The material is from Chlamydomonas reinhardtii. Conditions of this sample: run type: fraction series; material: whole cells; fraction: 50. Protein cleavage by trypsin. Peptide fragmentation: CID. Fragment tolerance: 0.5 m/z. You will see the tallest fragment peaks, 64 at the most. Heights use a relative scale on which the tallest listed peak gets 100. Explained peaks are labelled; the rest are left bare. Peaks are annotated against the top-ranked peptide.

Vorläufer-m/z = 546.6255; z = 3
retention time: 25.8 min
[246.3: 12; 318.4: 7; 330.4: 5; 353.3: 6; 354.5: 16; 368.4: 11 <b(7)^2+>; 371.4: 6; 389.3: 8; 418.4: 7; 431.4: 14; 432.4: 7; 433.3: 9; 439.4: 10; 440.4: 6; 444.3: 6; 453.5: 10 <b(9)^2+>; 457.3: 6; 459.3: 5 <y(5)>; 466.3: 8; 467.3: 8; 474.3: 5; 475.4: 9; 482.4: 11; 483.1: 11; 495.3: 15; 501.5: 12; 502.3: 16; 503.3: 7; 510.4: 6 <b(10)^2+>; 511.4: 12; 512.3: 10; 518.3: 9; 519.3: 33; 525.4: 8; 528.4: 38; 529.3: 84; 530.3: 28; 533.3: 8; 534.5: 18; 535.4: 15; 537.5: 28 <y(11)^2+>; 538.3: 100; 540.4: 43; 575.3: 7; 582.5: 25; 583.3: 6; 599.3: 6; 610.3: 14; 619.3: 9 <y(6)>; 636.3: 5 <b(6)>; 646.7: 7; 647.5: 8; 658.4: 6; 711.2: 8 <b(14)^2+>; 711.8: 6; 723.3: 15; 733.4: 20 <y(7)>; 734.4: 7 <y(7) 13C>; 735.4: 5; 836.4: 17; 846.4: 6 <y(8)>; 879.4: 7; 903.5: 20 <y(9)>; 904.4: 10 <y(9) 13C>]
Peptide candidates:
1) HAKPMAVGLNC(cam)ALGAK, probability 99%
Modified residues: carbamidomethylation on C11; Formula: C70H120N22O19S2; Precursor mass error: +0.3 ppm; Share of listed intensity explained: 16%; Bond coverage: 8 of 15; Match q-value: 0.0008; Organism: Chlamydomonas reinhardtii